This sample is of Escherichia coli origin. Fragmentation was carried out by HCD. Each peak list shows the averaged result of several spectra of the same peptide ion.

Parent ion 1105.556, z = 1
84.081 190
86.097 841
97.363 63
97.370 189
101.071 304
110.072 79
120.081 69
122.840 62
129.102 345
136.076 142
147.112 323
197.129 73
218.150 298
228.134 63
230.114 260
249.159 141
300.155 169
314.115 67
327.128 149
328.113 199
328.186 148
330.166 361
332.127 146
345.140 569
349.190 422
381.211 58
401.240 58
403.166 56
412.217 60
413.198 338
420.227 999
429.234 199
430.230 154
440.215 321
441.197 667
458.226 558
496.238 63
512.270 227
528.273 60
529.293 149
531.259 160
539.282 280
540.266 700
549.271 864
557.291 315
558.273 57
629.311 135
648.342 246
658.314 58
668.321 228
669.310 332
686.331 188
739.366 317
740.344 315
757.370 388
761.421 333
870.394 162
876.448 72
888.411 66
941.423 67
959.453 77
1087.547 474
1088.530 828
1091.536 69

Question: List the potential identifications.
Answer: QTDLVEAMAK
Posterior probability: 0.99
Could also be: nothing close

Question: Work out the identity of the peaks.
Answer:
| m/z | ion |
|---|---|
| 84.081 | imm K-17 |
| 86.097 | imm L/I |
| 101.071 | a1 |
| 129.102 | y1-18 |
| 147.112 | y1 |
| 218.150 | y2 |
| 230.114 | b2 |
| 300.155 | internal VEA |
| 314.115 | internal EAM-18 |
| 328.186 | internal DLV |
| 330.166 | internal TDL |
| 332.127 | internal EAM |
| 345.140 | b3 |
| 349.190 | y3 |
| 403.166 | internal EAMA |
| 420.227 | y4 |
| 429.234 | internal TDLV |
| 430.230 | a4 |
| 458.226 | b4 |
| 529.293 | a5 |
| 531.259 | y5-18 |
| 539.282 | b5-18 |
| 540.266 | b5-17 |
| 549.271 | y5 |
| 557.291 | b5 |
| 648.342 | y6 |
| 668.321 | b6-18 |
| 669.310 | b6-17 |
| 686.331 | b6 |
| 739.366 | b7-18 |
| 740.344 | b7-17 |
| 757.370 | b7 |
| 761.421 | y7 |
| 870.394 | b8-18 |
| 876.448 | y8 |
| 888.411 | b8 |
| 959.453 | b9 |
| 1087.547 | precursor-18 |
| 1088.530 | precursor-17 |

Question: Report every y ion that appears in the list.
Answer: y1, y2, y3, y4, y5, y6, y7 and y8.